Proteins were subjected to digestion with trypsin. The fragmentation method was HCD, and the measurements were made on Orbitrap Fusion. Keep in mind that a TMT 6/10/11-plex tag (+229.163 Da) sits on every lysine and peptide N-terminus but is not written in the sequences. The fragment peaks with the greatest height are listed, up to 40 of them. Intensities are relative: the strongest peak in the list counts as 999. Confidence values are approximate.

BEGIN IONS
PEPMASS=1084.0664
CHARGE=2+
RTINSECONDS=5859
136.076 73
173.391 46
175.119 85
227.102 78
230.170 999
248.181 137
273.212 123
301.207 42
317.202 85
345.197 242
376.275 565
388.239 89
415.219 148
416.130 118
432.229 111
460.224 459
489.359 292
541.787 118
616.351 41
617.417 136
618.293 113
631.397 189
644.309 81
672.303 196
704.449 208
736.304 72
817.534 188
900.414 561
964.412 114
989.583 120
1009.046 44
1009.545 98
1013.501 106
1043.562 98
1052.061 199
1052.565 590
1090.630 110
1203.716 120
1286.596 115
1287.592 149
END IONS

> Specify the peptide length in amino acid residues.
15 residues in total.

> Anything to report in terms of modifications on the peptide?
Yes: oxidation on M3.

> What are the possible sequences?
1. DDM[+15.9949]ELDLTGDLSQLK - near certain, 99%

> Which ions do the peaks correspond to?
230.170 = whole tag | 376.275 = y1 | 900.414 = b6-CH4SO | 460.224 = b2 | 489.359 = y2 | 345.197 = b1 | 704.449 = y4 | 1052.061 = p-CH4SO 2+ | 672.303 = b4-CH4SO | 817.534 = y5 | 1287.592 = b10-CH4SO 13C | 617.417 = y3 | 1203.716 = y9 | 989.583 = y7 | 1286.596 = b10-CH4SO | 964.412 = b6 | 432.229 = a2 | 1090.630 = y8 | 1013.501 = b7-CH4SO | 317.202 = a1 | 736.304 = b4

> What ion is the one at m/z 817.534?
The m/z 817.534 peak is y5, meaning the last 5 residues (LSQLK), charge 1+.

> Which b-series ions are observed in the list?
b1, b2, b4 and b6.